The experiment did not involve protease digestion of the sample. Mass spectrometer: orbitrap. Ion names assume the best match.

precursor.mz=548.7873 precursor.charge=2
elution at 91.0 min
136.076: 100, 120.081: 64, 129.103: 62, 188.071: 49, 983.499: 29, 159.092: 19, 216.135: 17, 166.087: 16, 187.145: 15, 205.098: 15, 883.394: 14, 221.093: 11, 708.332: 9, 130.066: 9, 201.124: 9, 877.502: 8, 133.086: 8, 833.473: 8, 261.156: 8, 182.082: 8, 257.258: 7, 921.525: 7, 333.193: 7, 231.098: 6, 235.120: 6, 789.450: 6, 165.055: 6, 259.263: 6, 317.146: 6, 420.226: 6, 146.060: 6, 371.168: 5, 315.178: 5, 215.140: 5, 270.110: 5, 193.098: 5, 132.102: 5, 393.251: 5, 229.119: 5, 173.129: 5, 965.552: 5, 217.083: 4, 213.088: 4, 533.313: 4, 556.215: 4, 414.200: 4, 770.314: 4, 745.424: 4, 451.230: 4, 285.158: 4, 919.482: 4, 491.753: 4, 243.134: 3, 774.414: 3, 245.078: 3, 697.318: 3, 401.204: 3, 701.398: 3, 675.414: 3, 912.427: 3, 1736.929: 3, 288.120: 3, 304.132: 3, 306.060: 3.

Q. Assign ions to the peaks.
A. y_1 +W at 205.10, y_2 +K at 333.19, y_3 +S at 420.23, y_4 +I at 533.31, b_2 +YG at 221.09, b_3-H2O at 304.13, a_2 at 193.10, internal GTE-H2O at 270.11, internal GTE at 288.12, internal GTEI at 401.20, Imm-Y at 136.08, Imm-W at 159.09

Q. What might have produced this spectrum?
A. {"YGTEIISKW": "near certain"}

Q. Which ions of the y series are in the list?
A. y1, y2, y3 and y4.